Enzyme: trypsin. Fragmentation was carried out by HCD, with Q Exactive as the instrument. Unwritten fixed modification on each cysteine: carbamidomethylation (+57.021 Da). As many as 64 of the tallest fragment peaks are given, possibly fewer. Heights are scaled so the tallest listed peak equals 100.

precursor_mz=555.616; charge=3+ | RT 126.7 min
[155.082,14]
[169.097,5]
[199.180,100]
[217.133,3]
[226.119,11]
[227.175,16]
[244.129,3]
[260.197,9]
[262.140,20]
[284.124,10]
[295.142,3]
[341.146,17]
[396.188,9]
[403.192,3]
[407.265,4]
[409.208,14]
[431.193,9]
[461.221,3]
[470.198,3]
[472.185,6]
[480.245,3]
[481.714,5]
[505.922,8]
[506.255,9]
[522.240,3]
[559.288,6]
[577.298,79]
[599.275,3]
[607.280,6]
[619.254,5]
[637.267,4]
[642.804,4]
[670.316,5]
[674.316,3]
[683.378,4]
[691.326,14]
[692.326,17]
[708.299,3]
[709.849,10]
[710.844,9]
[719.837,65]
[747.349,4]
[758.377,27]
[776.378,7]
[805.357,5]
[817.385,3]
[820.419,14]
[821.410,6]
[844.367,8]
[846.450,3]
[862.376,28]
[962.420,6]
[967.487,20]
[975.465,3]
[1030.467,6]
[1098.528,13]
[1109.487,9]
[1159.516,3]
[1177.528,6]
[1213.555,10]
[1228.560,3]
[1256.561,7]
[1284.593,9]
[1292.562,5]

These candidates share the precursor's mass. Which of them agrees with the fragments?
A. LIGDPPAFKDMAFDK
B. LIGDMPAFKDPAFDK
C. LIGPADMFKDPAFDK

C, that is, LIGPADMFKDPAFDK. The number of matched b and y ions is 7 for A, 11 for B and 16 for C.

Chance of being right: 0.99
What each peak is: internal-GP 155.082; internal-PA 169.097; a2 199.180; internal-GPA 226.119; b2 227.175; y2-H2O 244.129; y2 262.140; internal-PAD 284.124; internal-GPAD 341.146; y3 409.208; internal-DPAF 431.193; y12+++ 461.221; y4 480.245; internal-DMFK 522.240; y5-H2O 559.288; y5 577.298; y10++ 607.280; y11++ 642.804; y6-H2O 674.316; y12++ 691.326; y6 692.326; y13++ 719.837; y14++ 776.378; y7 820.419; y8 967.487; y9 1098.528; y10 1213.555; y11 1284.593